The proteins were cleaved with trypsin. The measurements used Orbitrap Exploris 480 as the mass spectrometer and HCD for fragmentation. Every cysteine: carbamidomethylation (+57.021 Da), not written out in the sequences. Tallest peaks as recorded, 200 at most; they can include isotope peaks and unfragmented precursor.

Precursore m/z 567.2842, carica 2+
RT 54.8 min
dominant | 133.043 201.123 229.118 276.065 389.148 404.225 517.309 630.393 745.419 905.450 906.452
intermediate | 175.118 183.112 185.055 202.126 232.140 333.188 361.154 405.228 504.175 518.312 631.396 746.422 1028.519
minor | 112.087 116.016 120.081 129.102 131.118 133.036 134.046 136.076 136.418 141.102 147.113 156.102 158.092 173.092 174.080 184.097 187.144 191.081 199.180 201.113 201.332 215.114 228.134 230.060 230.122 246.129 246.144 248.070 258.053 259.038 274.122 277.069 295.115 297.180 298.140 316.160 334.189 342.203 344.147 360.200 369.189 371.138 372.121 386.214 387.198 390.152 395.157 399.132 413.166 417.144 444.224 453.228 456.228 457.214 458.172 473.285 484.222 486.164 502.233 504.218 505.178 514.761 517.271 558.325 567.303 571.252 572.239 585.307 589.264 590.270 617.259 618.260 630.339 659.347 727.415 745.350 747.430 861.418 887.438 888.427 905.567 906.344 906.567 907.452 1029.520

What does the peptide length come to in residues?
Length: 10 residues.

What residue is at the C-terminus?
Residue: arginine (R).

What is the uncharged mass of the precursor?
1132.554 Da, obtained as 2 × (m/z − 1.00728).

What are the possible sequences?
{"DLCDLIATGR": "99%"}

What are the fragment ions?
112.087 is immonium R-NH3, 133.043 is immonium C(cam), 134.046 is immonium C(cam) iso1, 158.092 is y_1-NH3, 173.092 is int(AT), 175.118 is y_1, 201.123 is a_2, 202.126 is a_2 iso1, 215.114 is y_2-NH3, 229.118 is b_2, 230.122 is b_2 iso1, 232.140 is y_2, 248.070 is int(CD-CO), 274.122 is int(LC), 276.065 is int(CD), 277.069 is int(CD) iso1, 316.160 is y_3-NH3, 333.188 is y_3, 334.189 is y_3 iso1, 342.203 is int(DLI), 361.154 is a_3, 371.138 is b_3-H2O, 386.214 is y_4-H2O, 387.198 is y_4-NH3, 389.148 is b_3, 390.152 is b_3 iso1, 404.225 is y_4, 405.228 is y_4 iso1, 444.224 is y_8-H2O++, 453.228 is y_8++, 486.164 is b_4-H2O, 502.233 is int(LCDL), 504.175 is b_4, 505.178 is b_4 iso1, 517.309 is y_5, 518.312 is y_5 iso1, 589.264 is a_5, 590.270 is a_5 iso1, 617.259 is b_5, 618.260 is b_5 iso1, 630.393 is y_6, 631.396 is y_6 iso1, 727.415 is y_7-H2O, 745.419 is y_7, 746.422 is y_7 iso1, 747.430 is y_7 iso2, 887.438 is y_8-H2O, 888.427 is y_8-NH3, 905.450 is y_8, 906.452 is y_8 iso1, 907.452 is y_8 iso2

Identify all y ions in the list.
y1, y2, y3, y4, y5, y6, y7 and y8.